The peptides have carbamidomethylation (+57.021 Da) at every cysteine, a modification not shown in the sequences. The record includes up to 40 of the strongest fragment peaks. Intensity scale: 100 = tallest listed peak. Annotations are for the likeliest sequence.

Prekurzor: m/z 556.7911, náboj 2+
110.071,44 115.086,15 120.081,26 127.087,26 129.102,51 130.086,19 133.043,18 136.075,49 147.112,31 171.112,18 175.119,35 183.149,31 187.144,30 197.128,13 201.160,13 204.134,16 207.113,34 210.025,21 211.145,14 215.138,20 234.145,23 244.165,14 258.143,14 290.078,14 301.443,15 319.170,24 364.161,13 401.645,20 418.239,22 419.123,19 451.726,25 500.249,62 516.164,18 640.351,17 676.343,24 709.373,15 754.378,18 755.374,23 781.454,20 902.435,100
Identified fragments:
175.119,y1
183.149,a2
211.145,b2
451.726,y8^2
500.249,y9^2
676.343,y6
902.435,y8
Assignment: IPPEMIDAAR
Match probability: 0.90
Formula: C48H81N13O15S
Monoisotopic mass: 1111.5696 Da
Precursor error: -1.7 ppm
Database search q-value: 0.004
Residues whose order the peaks leave open: P3-E4, M5-A9

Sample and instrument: Species of origin: Sus scrofa domesticus. The protease here was trypsin. Spectra were acquired by HCD fragmentation; the instrument was Q Exactive HF.